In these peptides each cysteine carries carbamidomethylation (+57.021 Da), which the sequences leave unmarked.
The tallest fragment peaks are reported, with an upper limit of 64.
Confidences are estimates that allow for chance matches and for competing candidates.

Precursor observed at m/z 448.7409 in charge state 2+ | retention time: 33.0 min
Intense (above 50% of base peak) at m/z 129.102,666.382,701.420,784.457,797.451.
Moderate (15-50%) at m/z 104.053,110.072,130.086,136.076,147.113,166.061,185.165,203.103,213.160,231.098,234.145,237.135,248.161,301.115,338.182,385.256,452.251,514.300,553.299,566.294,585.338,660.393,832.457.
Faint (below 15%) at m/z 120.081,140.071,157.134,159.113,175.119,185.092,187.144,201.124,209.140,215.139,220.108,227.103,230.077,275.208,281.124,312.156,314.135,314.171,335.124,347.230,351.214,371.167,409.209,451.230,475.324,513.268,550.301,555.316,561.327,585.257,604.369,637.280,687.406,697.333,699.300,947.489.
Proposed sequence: TEITGFTK
Assignment confidence: confident
Modifications: none; Error: +2.4 ppm; Explained intensity: 26%; Cleavages seen: 5 of 7; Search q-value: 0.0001; Observed mass: 895.467 Da; Order not fixed by the main ion series: T1-E2, G5-F6
Peaks accounted for:
mz,ion
120.08,immonium F
129.10,y(1)-H2O
130.09,y(1)-NH3
147.11,y(1)
203.10,a(2)
231.10,b(2)
248.16,y(2)
452.25,y(4)
553.30,y(5)
666.38,y(6)

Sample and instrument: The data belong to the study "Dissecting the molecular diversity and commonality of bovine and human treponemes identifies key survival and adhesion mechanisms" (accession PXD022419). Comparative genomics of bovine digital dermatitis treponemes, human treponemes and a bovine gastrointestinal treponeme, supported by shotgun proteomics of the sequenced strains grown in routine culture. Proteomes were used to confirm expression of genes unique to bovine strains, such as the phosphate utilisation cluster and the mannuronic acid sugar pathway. Conditions of this sample: organism: Treponema phagedenis; material: cell pellet. Digested with trypsin. Data were collected on Q Exactive.